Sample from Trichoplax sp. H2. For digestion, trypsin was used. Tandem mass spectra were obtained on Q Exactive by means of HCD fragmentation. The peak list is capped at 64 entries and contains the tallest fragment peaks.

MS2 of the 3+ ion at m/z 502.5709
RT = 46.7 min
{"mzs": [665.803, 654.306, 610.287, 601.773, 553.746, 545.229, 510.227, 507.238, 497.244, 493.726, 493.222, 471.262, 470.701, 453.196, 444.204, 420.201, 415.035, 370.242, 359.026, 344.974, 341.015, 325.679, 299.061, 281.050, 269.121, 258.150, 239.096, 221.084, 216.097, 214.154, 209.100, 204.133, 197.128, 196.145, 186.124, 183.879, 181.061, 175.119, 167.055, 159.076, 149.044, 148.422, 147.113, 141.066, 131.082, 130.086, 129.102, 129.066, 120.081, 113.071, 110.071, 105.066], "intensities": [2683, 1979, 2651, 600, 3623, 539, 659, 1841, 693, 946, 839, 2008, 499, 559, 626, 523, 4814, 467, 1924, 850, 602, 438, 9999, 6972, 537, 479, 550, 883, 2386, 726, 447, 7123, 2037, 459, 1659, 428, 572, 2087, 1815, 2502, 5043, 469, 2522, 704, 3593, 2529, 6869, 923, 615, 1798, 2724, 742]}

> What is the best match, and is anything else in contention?
ASQLSNNHFSSEGK
Reliability: 99%

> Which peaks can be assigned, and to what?
110.071 immonium H | 120.081 immonium F | 129.102 y1-H2O | 130.086 y1-NH3 | 131.082 a2 | 141.066 b2-H2O | 147.113 y1 | 159.076 b2 | 186.124 y2-H2O | 204.133 y2 | 269.121 b3-H2O | 420.201 y4 | 444.204 y8-H2O 2+ | 507.238 y5 | 510.227 y9 2+ | 545.229 y10-NH3 2+ | 553.746 y10 2+ | 601.773 y11-NH3 2+ | 610.287 y11 2+ | 654.306 y6 | 665.803 y12-NH3 2+

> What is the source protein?
Uncharacterized protein (TRIADDRAFT_59043, B3S4D2, Trichoplax adhaerens), residues 343 to 356.

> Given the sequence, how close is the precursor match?
The calculated m/z comes out at 502.5708, for an error of +0.2 ppm.